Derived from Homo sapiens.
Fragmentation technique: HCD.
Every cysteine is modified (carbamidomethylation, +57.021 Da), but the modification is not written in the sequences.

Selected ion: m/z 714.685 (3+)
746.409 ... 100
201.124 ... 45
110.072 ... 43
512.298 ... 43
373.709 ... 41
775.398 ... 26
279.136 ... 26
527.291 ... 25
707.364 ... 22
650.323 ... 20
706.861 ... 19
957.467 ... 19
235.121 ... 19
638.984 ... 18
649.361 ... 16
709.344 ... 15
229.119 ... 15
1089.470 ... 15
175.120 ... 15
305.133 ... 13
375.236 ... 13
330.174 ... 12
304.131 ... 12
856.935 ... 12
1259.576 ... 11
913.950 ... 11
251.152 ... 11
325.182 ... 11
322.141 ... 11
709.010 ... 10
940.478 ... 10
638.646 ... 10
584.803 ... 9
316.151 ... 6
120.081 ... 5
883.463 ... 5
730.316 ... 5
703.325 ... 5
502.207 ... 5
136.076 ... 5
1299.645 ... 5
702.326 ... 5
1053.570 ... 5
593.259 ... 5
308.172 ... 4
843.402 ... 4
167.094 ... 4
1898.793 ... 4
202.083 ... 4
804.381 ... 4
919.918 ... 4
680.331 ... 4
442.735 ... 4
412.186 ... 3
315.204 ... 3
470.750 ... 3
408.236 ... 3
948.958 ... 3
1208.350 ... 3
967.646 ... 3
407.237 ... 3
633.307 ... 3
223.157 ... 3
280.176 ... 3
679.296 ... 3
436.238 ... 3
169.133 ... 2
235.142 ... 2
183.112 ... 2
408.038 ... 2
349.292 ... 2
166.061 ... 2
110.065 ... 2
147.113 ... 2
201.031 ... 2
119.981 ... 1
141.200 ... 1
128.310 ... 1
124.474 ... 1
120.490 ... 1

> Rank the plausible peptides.
DLSNYHLMDLGHPHHSIR
Posterior probability: 99%

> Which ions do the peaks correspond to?
110.072  immonium H
136.076  immonium Y
175.120  y1
201.124  a2
202.083  int. SN
223.157  int. HL-CO
229.119  b2
235.121  int. HP
251.152  int. HL
308.172  int. LGH
316.151  b3
325.182  y5(2+)
373.709  y6(2+)
375.236  y3
412.186  b4-H2O
470.750  y8(2+)
502.207  int. SNYH
512.298  y4
527.291  y9(2+)
584.803  y10(2+)
593.259  b5
638.646  y16(3+)
638.984  y16(3+)+i
649.361  y5
650.323  y11(2+)
702.326  a6
706.861  y12(2+)
707.364  y12(2+)+i
709.010  precursor-NH3(3+)
709.344  precursor-NH3(3+)+i
730.316  b6
746.409  y6
775.398  y13(2+)
843.402  b7
856.935  y14(2+)
883.463  y7
913.950  y15(2+)
940.478  y8
948.958  y16-NH3(2+)
957.467  y16(2+)
1053.570  y9
1089.470  b9
1259.576  b11
1299.645  y11